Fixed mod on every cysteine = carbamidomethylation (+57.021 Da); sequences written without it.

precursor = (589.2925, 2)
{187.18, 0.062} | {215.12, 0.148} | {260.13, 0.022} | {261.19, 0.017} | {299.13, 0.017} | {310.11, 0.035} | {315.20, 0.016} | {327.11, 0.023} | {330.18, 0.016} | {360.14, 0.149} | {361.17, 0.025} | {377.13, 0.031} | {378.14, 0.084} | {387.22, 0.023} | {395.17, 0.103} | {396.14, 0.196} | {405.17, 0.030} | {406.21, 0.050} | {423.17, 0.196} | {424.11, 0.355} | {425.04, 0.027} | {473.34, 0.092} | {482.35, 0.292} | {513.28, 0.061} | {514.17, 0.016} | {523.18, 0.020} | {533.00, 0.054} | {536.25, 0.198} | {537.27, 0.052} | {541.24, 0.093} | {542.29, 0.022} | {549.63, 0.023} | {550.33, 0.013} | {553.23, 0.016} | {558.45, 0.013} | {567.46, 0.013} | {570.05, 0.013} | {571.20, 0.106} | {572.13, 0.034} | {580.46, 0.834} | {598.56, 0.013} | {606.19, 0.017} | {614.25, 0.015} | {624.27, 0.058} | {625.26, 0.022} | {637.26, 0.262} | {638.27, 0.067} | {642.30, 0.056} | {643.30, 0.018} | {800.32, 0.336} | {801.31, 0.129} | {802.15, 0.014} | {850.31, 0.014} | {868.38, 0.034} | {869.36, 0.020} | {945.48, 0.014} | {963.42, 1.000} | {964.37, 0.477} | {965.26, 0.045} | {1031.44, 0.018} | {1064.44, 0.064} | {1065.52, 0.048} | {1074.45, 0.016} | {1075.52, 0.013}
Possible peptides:
#1 LTYYTPEYK - very strong, 99%
Monoisotopic mass: 1176.5703 Da
Backbone bonds with an ion: 7 of 8
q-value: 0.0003
Measured neutral mass: 1176.570 Da
Order not fixed by the main ion series: P6-E7
Fragment matches: 187.18 -> a(2), 215.12 -> b(2), 310.11 -> y(2), 360.14 -> b(3)-18, 378.14 -> b(3), 473.34 -> y(7)-18^2, 482.35 -> y(7)^2, 513.28 -> a(4), 536.25 -> y(4), 537.27 -> y(4) M+1, 541.24 -> b(4), 542.29 -> b(4) M+1, 580.46 -> precursor-18^2, 624.27 -> b(5)-18, 625.26 -> b(5)-18 M+1, 637.26 -> y(5), 638.27 -> y(5) M+1, 642.30 -> b(5), 643.30 -> b(5) M+1, 800.32 -> y(6), 801.31 -> y(6) M+1, 868.38 -> b(7), 869.36 -> b(7) M+1, 963.42 -> y(7), 964.37 -> y(7) M+1, 1031.44 -> b(8), 1064.44 -> y(8), 1065.52 -> y(8) M+1

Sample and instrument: The sample was obtained from Ceratopteris richardii. Sample details: run type: fraction series; material: frond extract; extract: native extract, size exclusion chromatography. Digestion of the proteins employed trypsin. Mass spectrometer: Orbitrap Fusion. Fragments were measured at unit resolution, so match them within 0.5 m/z.